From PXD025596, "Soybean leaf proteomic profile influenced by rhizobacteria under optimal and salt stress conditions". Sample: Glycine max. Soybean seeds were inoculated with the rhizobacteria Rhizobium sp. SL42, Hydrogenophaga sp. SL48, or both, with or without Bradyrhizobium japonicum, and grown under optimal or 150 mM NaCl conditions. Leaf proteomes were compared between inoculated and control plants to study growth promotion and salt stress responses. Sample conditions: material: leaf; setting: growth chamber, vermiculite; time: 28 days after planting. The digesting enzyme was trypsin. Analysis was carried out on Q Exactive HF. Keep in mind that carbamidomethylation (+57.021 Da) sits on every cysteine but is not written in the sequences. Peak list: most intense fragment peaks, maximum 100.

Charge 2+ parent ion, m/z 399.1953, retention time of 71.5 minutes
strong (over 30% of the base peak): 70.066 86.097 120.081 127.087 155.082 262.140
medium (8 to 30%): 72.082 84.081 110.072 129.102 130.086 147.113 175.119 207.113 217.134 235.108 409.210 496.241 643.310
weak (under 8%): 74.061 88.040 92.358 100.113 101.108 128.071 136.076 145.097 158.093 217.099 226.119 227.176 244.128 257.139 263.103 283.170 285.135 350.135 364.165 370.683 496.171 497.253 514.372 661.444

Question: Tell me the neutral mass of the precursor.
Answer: 796.376 Da, found by subtracting 1.00728 from the m/z and multiplying the difference by 2.

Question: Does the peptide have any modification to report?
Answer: No, there is none to report.

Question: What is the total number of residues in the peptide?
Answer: 7 amino acid residues.

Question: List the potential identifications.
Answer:
#1 GPFSFDK (prob. 99%)

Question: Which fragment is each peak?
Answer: 70.066: imm(P); 84.081: imm(K-17); 88.040: imm(D); 101.108: imm(K); 120.081: imm(F); 127.087: a2; 129.102: y1-18; 130.086: y1-17; 147.113: y1; 155.082: b2; 207.113: FS-28 internal; 217.099: FS-18 internal; 235.108: FS internal; 244.128: y2-18; 262.140: y2; 263.103: FD internal; 350.135: SFD internal; 370.683: y6^2; 409.210: y3; 496.241: y4; 643.310: y5

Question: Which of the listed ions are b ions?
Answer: b2.

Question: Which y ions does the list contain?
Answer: y1, y2, y3, y4, y5 and y6.